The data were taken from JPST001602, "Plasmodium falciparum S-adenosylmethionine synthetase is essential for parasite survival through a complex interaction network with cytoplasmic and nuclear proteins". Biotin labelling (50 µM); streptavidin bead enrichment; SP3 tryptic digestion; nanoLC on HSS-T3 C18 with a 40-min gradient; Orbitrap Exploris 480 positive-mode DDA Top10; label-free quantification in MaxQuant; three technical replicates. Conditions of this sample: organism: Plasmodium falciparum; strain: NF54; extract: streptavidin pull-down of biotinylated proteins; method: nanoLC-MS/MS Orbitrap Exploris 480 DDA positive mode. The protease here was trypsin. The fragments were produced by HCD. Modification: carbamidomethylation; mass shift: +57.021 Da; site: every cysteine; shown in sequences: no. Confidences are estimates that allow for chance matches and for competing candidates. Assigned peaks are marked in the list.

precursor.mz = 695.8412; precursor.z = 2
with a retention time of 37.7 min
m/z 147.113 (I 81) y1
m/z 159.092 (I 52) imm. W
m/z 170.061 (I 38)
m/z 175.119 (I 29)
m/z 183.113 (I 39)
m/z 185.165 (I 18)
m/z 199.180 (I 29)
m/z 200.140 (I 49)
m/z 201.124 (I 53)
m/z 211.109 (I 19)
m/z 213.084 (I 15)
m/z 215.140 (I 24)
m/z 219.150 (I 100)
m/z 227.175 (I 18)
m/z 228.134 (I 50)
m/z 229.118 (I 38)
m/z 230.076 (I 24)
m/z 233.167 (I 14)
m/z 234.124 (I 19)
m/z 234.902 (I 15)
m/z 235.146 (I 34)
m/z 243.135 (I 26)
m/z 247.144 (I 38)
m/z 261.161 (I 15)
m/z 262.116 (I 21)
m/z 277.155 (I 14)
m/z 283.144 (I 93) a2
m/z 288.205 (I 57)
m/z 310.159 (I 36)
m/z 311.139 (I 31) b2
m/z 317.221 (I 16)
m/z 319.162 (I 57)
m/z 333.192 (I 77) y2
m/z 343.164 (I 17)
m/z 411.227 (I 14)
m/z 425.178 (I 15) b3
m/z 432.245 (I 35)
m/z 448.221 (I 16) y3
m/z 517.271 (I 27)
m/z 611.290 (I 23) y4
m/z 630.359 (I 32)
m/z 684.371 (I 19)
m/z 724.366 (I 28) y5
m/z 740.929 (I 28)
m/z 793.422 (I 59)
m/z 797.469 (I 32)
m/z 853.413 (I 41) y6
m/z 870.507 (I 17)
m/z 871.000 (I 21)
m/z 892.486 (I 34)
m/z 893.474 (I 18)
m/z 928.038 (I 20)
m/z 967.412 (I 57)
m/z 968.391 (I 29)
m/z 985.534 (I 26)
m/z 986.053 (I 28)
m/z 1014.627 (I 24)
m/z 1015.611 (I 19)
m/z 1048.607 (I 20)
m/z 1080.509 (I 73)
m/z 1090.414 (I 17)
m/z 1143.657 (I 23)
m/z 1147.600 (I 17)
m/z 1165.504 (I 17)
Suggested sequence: YFNIELYDWK
ID confidence: very strong
Not ruled out: nothing close
Molecular formula: C69H91N13O18
Calculated mass: 1389.6605 Da
Error: +5.3 ppm
Intensity explained: 22%
Cleavages seen: 8 of 9
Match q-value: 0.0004
Order not shown by the fragments: Y1-F2